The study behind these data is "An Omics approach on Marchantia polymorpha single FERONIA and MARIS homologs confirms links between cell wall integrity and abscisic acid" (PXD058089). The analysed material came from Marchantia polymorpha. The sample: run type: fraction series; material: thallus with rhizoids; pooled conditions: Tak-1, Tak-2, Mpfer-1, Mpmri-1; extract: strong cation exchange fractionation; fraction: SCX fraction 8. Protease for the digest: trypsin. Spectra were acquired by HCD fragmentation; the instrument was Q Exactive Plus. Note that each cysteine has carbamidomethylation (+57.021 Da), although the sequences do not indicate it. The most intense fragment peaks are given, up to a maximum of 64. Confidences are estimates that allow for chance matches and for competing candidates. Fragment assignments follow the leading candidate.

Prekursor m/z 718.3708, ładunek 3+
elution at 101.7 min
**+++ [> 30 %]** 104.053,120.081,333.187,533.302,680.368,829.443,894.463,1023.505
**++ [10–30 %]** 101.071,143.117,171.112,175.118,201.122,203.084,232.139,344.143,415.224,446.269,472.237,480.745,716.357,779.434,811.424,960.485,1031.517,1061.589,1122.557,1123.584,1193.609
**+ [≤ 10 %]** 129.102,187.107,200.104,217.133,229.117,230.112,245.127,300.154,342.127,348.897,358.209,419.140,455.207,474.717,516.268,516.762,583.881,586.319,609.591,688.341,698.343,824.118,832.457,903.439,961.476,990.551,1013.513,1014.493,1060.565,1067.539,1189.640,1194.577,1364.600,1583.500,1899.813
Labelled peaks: 101.07 = a1, 104.05 = immonium M, 120.08 = immonium F, 143.12 = int AV-28, 171.11 = int AV, 175.12 = y1, 201.12 = int SI, 203.08 = int MA, 217.13 = int PF-28, 229.12 = int VE, 230.11 = b2, 232.14 = y2, 245.13 = int PF, 300.15 = int AVE, 333.19 = y3, 342.13 = b3-17, 344.14 = int VED, 358.21 = int LPF, 446.27 = y4, 455.21 = b4-17, 472.24 = b4, 533.30 = y5, 680.37 = y6, 698.34 = b6-18, 716.36 = b6, 779.43 = y7, 811.42 = b7-18, 829.44 = b7, 894.46 = y8, 960.49 = b8, 1013.51 = b9-18, 1014.49 = b9-17, 1023.51 = y9, 1031.52 = b9, 1193.61 = y11
Best candidate: QTELPFLMAVEDVFSITGR, probability 0.99
Error: +1.5 ppm
Cleavages seen: 15 of 18
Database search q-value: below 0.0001
Measured neutral mass: 2152.091 Da
Order taken from the database: Q1-T2, E3-L4, P5-F6